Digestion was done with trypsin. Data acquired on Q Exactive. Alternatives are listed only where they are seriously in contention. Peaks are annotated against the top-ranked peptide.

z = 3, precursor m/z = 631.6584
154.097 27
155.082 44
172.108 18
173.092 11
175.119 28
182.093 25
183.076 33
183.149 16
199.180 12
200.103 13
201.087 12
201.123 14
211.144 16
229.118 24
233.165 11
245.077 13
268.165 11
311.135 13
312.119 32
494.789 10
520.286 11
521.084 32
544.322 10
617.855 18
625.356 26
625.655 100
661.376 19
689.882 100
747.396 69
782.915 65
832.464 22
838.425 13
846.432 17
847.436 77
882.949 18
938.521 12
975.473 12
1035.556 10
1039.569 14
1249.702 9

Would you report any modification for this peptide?
No modifications to list.

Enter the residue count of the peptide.
It has 17 residues.

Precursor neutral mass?
M = (m/z − 1.00728) × 3 = 1891.953 Da.

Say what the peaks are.
y1 = 175.119 | y7 = 832.464 | y8++ = 494.789 | y9++ = 544.322 | y10++ = 617.855 | y11++ = 661.376 | y12++ = 689.882 | y13++ = 747.396 | y14++ = 782.915 | y15++ = 847.436 | y16++ = 882.949 | b2 = 200.103 | y15-H2O++ = 838.425 | b2-H2O = 182.093 | b2-NH3 = 183.076 | b3-H2O = 311.135 | b3-NH3 = 312.119 | a2 = 172.108 | precursor-H2O+++ = 625.655 | int(AT-H2O) = 155.082 | int(AT) = 173.092 | int(AE) = 201.087

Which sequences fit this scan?
#1 QAEADGSFVRPFIQATR (prob. 99%)

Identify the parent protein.
Lipoprotein (MXAN_6381, Q1CYL8), residues 382 to 398.

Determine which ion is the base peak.
It is precursor-H2O+++ at m/z 625.655: the whole peptide after loss of water.